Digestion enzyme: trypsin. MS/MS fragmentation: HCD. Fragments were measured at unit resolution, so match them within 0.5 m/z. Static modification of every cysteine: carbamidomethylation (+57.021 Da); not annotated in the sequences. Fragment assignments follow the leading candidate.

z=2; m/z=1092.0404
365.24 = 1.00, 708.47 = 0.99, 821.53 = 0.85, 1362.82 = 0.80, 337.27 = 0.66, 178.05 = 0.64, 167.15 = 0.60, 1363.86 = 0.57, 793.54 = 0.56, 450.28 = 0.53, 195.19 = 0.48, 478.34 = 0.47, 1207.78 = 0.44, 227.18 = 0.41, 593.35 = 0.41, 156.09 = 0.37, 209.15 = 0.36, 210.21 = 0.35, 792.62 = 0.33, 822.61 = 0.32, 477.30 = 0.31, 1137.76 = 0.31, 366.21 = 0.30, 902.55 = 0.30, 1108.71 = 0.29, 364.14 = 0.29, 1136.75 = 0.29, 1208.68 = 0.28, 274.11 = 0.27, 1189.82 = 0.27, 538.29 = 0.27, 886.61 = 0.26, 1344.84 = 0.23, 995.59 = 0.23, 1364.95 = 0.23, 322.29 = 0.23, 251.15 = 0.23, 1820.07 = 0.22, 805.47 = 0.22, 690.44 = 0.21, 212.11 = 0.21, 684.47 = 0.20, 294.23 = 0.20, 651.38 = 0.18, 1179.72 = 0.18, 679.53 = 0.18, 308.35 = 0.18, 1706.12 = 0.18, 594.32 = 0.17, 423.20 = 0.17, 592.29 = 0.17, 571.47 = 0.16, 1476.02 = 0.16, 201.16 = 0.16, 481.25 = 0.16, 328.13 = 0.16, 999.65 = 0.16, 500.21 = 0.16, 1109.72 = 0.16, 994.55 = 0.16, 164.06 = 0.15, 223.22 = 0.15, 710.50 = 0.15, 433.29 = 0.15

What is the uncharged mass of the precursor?
The m/z less the proton mass (1.00728), all multiplied by 2, is 2182.066 Da.

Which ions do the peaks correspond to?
{"y1 +H": 156.09, "y2 +A": 227.18, "y3 +H": 364.14, "y4 +L": 477.30, "y5 +D": 592.29, "y6 +S": 679.53, "y7 +L": 792.62, "y9 +SD": 994.55, "y11 +TL": 1208.68, "y13 +PG": 1362.82, "b4": 365.24, "b5 +L": 478.34, "b6 +D": 593.35, "b7 +D": 708.47, "b8 +L": 821.53, "b12": 1189.82, "b18": 1820.07, "y2-H2O": 209.15, "b7-H2O": 690.44, "a4": 337.27, "b4 M+1": 366.21, "b6 M+1": 594.32, "b8 M+1": 822.61, "y13 M+1": 1363.86}

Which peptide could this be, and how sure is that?
AVGHLDDLPGTLSDLSDLHAH
How sure: confident

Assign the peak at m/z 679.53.
m/z 679.53, ion y6, the last 6 residues (SDLHAH), charge 1+.

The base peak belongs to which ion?
Peak at m/z 365.24, assigned b4: the first 4 residues (AVGH), charge 1+.

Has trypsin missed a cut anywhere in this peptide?
No missed sites.

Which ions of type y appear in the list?
y1, y2, y3, y4, y5, y6, y7, y9, y11 and y13.